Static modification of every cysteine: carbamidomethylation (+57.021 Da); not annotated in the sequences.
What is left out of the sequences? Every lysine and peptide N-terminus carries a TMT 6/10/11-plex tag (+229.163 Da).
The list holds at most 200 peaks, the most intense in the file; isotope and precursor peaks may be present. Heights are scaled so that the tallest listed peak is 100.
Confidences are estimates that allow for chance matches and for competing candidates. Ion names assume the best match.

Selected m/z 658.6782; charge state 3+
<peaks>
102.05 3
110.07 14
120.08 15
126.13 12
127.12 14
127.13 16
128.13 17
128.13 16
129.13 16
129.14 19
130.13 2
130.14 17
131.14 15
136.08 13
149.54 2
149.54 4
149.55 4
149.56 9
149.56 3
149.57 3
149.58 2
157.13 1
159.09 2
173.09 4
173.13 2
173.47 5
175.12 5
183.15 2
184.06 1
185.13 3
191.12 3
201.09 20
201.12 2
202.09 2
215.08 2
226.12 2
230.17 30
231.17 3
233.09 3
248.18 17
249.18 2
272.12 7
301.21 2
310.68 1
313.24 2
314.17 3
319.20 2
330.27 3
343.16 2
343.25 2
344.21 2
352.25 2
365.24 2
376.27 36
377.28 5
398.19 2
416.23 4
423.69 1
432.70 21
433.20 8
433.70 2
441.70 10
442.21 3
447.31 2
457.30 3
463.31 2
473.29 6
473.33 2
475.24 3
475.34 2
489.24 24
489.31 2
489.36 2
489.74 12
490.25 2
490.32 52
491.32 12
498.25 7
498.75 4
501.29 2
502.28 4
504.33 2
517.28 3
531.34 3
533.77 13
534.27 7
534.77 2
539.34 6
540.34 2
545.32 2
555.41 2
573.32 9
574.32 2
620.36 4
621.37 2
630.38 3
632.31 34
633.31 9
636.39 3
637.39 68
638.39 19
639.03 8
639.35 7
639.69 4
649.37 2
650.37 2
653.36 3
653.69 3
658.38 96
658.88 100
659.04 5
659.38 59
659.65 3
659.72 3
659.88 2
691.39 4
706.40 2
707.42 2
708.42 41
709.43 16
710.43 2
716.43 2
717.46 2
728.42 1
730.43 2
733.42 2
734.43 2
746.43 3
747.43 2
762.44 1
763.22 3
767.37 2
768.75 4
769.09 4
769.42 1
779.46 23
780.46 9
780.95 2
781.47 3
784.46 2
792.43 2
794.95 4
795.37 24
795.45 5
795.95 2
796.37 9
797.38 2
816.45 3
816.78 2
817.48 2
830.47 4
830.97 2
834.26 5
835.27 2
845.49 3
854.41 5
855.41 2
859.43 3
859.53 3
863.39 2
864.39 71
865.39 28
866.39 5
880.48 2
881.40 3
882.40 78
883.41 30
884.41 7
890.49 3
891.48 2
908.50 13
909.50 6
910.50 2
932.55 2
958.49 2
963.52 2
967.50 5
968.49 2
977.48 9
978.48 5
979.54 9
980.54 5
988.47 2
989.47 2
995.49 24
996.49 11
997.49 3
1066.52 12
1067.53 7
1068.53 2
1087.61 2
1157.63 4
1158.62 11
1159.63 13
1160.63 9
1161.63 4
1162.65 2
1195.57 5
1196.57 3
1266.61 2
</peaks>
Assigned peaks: 102.05 -> immonium E; 120.08 -> immonium F; 126.13 -> reporter; 127.12 -> reporter; 127.13 -> reporter; 128.13 -> reporter; 128.13 -> reporter; 129.13 -> reporter; 129.14 -> reporter; 130.13 -> reporter; 130.14 -> reporter; 131.14 -> reporter; 136.08 -> immonium Y; 157.13 -> IA-CO internal; 173.09 -> AE-CO internal; 173.13 -> SI-CO internal; 185.13 -> IA internal; 201.09 -> AE internal; 201.12 -> SI internal; 202.09 -> AE internal iso1; 230.17 -> intact tag; 231.17 -> intact tag iso1; 272.12 -> AEA internal; 301.21 -> b1; 310.68 -> y3-NH3++; 314.17 -> IAE internal; 319.20 -> y3++; 343.16 -> AEAA internal; 376.27 -> y1; 377.28 -> y1 iso1; 416.23 -> b2; 473.29 -> y2-NH3; 490.32 -> y2; 491.32 -> y2 iso1; 517.28 -> b3; 620.36 -> y3-NH3; 621.37 -> y3-NH3 iso1; 632.31 -> b4; 633.31 -> b4 iso1; 637.39 -> y3; 638.39 -> y3 iso1; 691.39 -> y4-NH3; 708.42 -> y4; 709.43 -> y4 iso1; 710.43 -> y4 iso2; 762.44 -> y5-NH3; 767.37 -> a5; 779.46 -> y5; 780.46 -> y5 iso1; 781.47 -> y5 iso2; 795.37 -> b5; 796.37 -> b5 iso1; 797.38 -> b5 iso2; 854.41 -> a6; 855.41 -> a6 iso1; 864.39 -> b6-H2O; 865.39 -> b6-H2O iso1; 866.39 -> b6-H2O iso2; 882.40 -> b6; 883.41 -> b6 iso1; 884.41 -> b6 iso2; 890.49 -> y6-H2O; 891.48 -> y6-NH3; 908.50 -> y6; 909.50 -> y6 iso1; 967.50 -> a7; 968.49 -> a7 iso1; 977.48 -> b7-H2O; 978.48 -> b7-H2O iso1; 979.54 -> y7; 980.54 -> y7 iso1; 995.49 -> b7; 996.49 -> b7 iso1; 997.49 -> b7 iso2; 1066.52 -> b8; 1067.53 -> b8 iso1; 1068.53 -> b8 iso2; 1195.57 -> b9; 1196.57 -> b9 iso1; 1266.61 -> b10
Assignment: ADTDYSIAEAAFNK
Chance of being right: 99%
Lower-ranked matches: nothing close
Modified residues: only the fixed ones; Formula: C82[13C]8H138N18[15N]2O29; Mass error: -1.0 ppm; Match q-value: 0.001; Neutral mass: 1973.013 Da; Peptide ends: one end was not made by the enzyme; Order not fixed by the main ion series: none

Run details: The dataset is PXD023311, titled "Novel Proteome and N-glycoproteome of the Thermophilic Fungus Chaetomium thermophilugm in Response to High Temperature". Material from Thermochaetoides thermophila was analysed. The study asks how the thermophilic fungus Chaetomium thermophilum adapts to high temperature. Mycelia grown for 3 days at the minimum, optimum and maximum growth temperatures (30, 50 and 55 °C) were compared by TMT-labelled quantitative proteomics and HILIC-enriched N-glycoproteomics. Conditions of this sample: strain: CGMCC 3.17990; material: mycelium; medium: CCM medium; time: 3 days growth; temperature: 30, 50 and 55 °C mixed in one TMT set; fraction: 13. For digestion, trypsin was used. For these measurements the instrument was Q Exactive Plus and fragmentation was done by HCD.